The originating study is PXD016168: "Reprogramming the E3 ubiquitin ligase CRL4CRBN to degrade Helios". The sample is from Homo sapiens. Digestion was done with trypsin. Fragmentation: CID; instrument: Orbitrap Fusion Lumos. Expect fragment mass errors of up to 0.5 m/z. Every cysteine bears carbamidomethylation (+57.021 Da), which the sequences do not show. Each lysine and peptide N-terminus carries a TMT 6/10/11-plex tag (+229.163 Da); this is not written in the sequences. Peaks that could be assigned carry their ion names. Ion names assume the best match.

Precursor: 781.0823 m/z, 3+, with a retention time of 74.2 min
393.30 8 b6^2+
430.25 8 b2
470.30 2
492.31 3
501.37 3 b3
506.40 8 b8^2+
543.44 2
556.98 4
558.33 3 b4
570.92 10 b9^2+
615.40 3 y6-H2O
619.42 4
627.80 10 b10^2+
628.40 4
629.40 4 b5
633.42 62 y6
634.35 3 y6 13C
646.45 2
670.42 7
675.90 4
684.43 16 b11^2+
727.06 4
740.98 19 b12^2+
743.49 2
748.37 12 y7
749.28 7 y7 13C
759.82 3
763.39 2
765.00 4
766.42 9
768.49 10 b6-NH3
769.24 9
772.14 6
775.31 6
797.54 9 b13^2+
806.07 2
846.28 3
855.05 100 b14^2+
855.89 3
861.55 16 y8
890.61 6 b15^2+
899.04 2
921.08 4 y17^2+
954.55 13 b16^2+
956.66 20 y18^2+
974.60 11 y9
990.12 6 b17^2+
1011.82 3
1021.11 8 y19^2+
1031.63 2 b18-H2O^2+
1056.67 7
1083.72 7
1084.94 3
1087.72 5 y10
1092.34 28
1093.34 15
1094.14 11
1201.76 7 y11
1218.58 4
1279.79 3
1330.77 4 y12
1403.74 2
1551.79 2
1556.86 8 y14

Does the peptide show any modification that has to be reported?
No, none to report.

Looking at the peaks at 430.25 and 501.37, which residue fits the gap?
The gap comes to 71.12. The residue that fits is alanine (A), residue mass 71.04.

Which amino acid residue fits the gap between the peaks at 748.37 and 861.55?
The match is leucine or isoleucine (L/I): gap 113.18, residue mass 113.08.

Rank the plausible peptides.
AEAGARPEENLILDAQATSR
Conf.: near certain
Other candidates: none close

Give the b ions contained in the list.
b2, b3, b4, b5, b6, b8, b9, b10, b11, b12, b13, b14, b15, b16 and b17.